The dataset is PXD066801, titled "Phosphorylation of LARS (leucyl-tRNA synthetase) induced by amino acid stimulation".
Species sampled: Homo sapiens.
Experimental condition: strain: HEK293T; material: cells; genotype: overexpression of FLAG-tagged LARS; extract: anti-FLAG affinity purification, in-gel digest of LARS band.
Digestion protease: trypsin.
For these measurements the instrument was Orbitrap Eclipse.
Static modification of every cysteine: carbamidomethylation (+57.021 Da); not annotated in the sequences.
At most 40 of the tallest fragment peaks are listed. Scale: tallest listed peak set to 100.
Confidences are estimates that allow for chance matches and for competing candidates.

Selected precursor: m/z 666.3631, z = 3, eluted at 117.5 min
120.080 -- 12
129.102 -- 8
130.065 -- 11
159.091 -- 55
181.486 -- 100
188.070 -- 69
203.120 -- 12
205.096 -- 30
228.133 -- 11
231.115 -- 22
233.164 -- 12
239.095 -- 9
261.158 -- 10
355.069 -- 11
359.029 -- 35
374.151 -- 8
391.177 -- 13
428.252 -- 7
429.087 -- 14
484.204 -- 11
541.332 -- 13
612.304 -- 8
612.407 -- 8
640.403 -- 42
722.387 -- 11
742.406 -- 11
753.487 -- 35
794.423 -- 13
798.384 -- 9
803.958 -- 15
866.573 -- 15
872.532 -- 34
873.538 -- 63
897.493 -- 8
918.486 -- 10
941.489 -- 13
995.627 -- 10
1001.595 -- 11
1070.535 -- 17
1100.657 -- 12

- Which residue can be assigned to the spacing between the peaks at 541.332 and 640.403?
  That is a gap of 99.071, so it matches valine (V) (residue mass 99.068).

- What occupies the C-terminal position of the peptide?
  Tryptophan (W).

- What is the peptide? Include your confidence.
  1. KGEILVIIEKPEEQWW (confidence 0.99)

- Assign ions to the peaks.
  [(205.096, "y1"), (391.177, "y2"), (428.252, "b4"), (541.332, "b5"), (640.403, "b6"), (753.487, "b7"), (866.573, "b8"), (803.958, "b14(2+)"), (612.407, "a6"), (484.204, "int. PEEQ"), (159.091, "W immonium")]

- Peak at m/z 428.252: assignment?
  m/z 428.252 is assigned as b4, that is, the first 4 residues (KGEI), charge 1+.

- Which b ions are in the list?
  b4, b5, b6, b7, b8 and b14.

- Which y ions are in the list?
  y1 and y2.

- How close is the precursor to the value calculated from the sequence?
  Compared with the calculated m/z (666.3629), the error amounts to +0.3 ppm.